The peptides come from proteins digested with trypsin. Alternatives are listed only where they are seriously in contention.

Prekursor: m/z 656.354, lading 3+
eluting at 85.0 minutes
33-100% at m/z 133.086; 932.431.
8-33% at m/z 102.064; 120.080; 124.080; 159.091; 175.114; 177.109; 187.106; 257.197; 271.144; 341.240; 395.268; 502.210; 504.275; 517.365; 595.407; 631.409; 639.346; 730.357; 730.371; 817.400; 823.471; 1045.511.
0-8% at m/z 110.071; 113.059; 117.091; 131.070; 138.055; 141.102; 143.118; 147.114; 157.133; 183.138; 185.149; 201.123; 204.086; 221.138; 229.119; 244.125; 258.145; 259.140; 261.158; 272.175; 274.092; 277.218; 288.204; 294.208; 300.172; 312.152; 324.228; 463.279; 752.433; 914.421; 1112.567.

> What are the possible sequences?
LWEPLIAVLDSPESELR
Est. probability: 0.99

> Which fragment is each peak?
m/z 932.431: y8
m/z 730.371: y6
m/z 817.400: y7
m/z 1045.511: y9
m/z 639.346: b5
m/z 823.471: b7
m/z 504.275: y4
m/z 159.091: immonium W
m/z 395.268: PLIA internal
m/z 300.172: b2
m/z 752.433: b6
m/z 272.175: a2
m/z 914.421: y8-H2O
m/z 324.228: PLI internal
m/z 288.204: y2
m/z 244.125: y4-NH3²⁺

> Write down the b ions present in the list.
b2, b5, b6 and b7.

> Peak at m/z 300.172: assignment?
At m/z 300.172 the ion is b2, which denotes the first 2 residues (LW), charge 1+.

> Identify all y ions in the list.
y2, y4, y6, y7, y8 and y9.

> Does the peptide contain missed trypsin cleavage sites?
No.